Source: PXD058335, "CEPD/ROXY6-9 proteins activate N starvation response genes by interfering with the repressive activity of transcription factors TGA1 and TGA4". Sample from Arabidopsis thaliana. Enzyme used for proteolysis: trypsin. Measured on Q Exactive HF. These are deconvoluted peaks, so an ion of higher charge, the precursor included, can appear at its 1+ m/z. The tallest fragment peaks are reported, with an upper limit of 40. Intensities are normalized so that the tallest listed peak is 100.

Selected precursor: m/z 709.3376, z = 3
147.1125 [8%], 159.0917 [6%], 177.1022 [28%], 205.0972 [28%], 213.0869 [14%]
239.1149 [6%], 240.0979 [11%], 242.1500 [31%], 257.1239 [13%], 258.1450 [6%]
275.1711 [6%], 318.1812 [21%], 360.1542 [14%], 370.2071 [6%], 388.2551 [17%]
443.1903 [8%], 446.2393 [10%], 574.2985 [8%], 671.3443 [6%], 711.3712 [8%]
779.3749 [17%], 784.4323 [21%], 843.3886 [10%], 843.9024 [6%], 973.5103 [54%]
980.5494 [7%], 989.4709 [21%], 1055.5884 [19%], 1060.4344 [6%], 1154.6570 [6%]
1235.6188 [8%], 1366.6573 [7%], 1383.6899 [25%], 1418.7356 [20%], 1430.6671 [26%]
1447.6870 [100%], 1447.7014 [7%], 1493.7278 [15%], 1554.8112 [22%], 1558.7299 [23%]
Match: GFLQQPDFVNM[+15.9949]M[+57.0215]QEIQK
Match probability: 40%
Alternatives: GFLQQPD[+57.0215]FVNM[+15.9949]MQEIQK, 15%; GFLQQPD[+57.0215]FVNMM[+15.9949]QEIQK, 15%; anything else, 30%
Peak assignments (top candidate):
mz,ion
147.1125,y1
275.1711,y2
388.2551,y3
205.0972,b2
318.1812,b3
446.2393,b4
574.2985,b5
671.3443,b6
258.1450,y2-NH3
177.1022,a2
360.1542,internal-PDF
370.2071,internal-LQQ